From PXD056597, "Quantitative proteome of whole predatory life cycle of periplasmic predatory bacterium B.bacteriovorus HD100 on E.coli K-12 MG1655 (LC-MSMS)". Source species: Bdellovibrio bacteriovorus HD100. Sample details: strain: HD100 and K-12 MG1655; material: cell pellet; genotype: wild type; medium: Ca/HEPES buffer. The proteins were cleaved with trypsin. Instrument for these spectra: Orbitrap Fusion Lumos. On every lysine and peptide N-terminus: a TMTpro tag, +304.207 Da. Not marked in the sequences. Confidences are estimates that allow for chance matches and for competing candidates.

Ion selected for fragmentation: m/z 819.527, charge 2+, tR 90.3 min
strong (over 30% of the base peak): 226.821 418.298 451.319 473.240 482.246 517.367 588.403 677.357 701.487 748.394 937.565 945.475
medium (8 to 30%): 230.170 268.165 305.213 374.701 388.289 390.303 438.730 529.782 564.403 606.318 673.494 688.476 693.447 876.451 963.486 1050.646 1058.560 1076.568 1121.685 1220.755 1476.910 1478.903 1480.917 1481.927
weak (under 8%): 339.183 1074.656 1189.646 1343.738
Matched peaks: 451.319 is y_1 +K | 564.403 is y_2 +L | 693.447 is y_3 +E | 937.565 is y_5 +PF | 1050.646 is y_6 +L | 1121.685 is y_7 +A | 1220.755 is y_8 +V | 418.298 is b_1 +L | 517.367 is b_2 +V | 588.403 is b_3 +A | 701.487 is b_4 +L | 1074.656 is b_7 +PFE | 390.303 is a_1 | 673.494 is a_4 | 305.213 is intact tag
Proposed sequence: LVALPFELK - secure
Monoisotopic mass: 1637.0413 Da; Matched intensity: 44%; Bonds covered: 7 of 8; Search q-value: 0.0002; Order not fixed by the main ion series: P5-F6